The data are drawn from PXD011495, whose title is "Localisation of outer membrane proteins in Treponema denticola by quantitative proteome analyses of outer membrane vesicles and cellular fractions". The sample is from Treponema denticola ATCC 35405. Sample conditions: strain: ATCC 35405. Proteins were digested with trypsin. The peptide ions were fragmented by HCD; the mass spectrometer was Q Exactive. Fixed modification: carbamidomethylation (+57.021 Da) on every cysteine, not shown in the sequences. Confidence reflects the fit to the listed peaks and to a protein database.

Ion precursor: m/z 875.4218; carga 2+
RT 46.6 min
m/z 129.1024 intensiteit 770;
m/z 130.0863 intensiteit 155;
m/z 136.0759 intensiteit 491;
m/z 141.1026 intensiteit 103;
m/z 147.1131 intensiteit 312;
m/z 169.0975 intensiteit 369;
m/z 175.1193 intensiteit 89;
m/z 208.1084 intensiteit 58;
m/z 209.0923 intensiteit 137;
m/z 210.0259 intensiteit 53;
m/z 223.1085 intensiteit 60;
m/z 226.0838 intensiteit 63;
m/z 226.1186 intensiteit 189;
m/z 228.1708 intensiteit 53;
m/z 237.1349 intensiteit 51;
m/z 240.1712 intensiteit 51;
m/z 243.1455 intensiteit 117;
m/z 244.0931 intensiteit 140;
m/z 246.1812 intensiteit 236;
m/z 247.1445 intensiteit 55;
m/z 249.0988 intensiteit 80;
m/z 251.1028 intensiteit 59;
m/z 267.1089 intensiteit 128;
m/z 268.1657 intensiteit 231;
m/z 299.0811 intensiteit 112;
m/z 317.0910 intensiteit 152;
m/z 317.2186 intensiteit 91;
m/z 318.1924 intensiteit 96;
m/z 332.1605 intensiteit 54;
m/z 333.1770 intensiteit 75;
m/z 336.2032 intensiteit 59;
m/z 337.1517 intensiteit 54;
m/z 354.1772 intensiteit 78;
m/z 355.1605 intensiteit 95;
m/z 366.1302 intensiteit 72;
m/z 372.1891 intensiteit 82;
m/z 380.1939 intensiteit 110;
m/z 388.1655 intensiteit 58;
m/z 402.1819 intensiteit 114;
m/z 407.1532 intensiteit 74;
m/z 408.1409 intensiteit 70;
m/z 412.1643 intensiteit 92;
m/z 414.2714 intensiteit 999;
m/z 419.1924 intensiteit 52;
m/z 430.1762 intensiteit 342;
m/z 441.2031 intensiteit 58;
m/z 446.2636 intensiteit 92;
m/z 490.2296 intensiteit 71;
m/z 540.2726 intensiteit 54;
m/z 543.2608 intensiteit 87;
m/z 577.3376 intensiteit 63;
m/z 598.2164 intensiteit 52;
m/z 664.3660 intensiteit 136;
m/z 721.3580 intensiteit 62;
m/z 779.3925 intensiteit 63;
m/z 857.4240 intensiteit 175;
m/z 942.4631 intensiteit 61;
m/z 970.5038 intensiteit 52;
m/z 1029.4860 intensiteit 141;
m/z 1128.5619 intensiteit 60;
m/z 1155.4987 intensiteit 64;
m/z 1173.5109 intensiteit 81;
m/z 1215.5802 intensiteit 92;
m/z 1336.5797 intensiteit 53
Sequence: KNEYSVSYDSYPAVK - 0.99
Matched intensity: 68%
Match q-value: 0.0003
Protein's organism: Treponema denticola
Peaks accounted for: 129.1024 -> y1-H2O; 130.0863 -> y1-NH3; 136.0759 -> imm Y; 141.1026 -> internal-PA-CO; 147.1131 -> y1; 169.0975 -> internal-PA; 223.1085 -> internal-YS-CO; 226.0838 -> internal-NE-H2O; 226.1186 -> b2-NH3; 228.1708 -> y2-H2O; 243.1455 -> b2; 244.0931 -> internal-NE; 246.1812 -> y2; 251.1028 -> internal-YS; 268.1657 -> internal-PAV; 317.2186 -> y3; 332.1605 -> internal-YPA; 354.1772 -> b3-H2O; 355.1605 -> b3-NH3; 366.1302 -> internal-SYD; 372.1891 -> b3; 414.2714 -> y4; 419.1924 -> internal-SYPA; 577.3376 -> y5; 664.3660 -> y6; 721.3580 -> b6; 779.3925 -> y7; 942.4631 -> y8; 1029.4860 -> y9; 1128.5619 -> y10; 1155.4987 -> b10-H2O; 1173.5109 -> b10; 1215.5802 -> y11; 1336.5797 -> b11